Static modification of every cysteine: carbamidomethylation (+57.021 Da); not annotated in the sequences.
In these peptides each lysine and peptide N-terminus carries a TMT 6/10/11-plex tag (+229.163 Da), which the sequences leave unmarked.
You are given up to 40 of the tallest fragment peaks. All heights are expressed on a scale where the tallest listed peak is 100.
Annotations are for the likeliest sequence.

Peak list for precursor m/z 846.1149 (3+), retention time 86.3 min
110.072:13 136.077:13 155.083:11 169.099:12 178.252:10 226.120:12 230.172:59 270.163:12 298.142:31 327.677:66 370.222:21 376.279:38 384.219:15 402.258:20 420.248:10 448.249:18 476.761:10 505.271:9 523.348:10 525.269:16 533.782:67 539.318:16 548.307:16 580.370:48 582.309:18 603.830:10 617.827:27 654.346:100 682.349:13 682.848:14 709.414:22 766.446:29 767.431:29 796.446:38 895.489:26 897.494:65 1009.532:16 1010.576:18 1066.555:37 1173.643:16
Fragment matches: 376.279 y_1 | 523.348 y_2 | 580.370 y_3 | 709.414 y_4 | 796.446 y_5 | 897.494 y_6 | 1010.576 y_7 | 1173.643 y_8 | 402.258 b_2 | 539.318 b_3 | 270.163 b_3++ | 654.346 b_4 | 327.677 b_4++ | 767.431 b_5 | 384.219 b_5++ | 895.489 b_6 | 448.249 b_6++ | 476.761 b_7++ | 1009.532 b_8 | 505.271 b_8++ | 1066.555 b_9 | 533.782 b_9++ | 582.309 b_10++ | 617.827 b_11++ | 682.349 b_12++ | 525.269 b_9-NH3++ | 155.083 internal GP | 169.099 internal PA | 226.120 internal GPA | 298.142 internal PAE | 110.072 Imm-H | 136.077 Imm-Y | 230.172 cleaved tag | 682.848 b_12++ iso1
Call: ATHDIQGGGPAEYITSEGFK [0.99]
Mass error: +8.6 ppm
Cleavages seen: 18 of 19
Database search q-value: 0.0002
Measured neutral mass: 2535.323 Da

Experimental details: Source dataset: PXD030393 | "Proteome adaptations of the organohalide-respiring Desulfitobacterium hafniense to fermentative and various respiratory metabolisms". The sample was sourced from Desulfitobacterium hafniense DCB-2. Experimental condition: strain: DCB-2; material: cells; extract: OFF-Gel peptide fraction; fraction: 02. Digestion was done with trypsin. Peptides were fragmented with HCD and the spectra were recorded on Orbitrap Fusion Lumos.